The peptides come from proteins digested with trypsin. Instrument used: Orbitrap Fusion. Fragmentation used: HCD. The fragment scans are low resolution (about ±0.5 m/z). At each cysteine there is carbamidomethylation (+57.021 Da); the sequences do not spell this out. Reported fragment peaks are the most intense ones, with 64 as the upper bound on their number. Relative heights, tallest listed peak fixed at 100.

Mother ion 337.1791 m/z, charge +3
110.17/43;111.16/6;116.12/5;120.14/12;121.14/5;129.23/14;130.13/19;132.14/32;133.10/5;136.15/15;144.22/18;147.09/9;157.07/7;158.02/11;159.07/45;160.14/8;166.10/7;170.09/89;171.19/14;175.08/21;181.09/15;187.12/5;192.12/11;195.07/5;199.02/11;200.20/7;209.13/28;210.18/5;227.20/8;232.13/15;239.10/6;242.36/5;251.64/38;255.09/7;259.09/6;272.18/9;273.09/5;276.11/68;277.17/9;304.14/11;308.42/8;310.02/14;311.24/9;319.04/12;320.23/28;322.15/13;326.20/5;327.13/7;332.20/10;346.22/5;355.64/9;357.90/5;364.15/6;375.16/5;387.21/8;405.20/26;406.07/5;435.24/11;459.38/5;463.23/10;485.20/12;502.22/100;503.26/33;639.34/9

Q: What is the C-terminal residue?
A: Residue: arginine (R).

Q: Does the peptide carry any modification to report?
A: None to report.

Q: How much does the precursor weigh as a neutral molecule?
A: Neutral mass = 3 × (m/z − 1.00728) = 1008.515 Da.

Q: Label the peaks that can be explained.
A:
y_4: 502.22
y_2: 276.11
immonium W: 159.07
immonium H: 110.17
y_4 2+: 251.64
y_4 isotope: 503.26
y_5 2+: 320.23
y_3: 405.20
y_1: 175.08
y_1-NH3: 158.02
a_2: 272.18
y_5: 639.34
y_6 2+: 355.64
y_3-H2O: 387.21
y_1-H2O: 157.07
y_2-NH3: 259.09
y_3 isotope: 406.07

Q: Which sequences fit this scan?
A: WIAHPETR [99%]

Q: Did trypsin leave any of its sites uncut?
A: The peptide contains none.

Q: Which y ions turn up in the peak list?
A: y1, y2, y3, y4, y5 and y6.

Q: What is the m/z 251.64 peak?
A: m/z 251.64 corresponds to y_4 2+, i.e. the last 4 residues (PETR), charge 2+.

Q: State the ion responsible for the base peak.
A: m/z 502.22 is assigned as y_4, that is, the last 4 residues (PETR), charge 1+.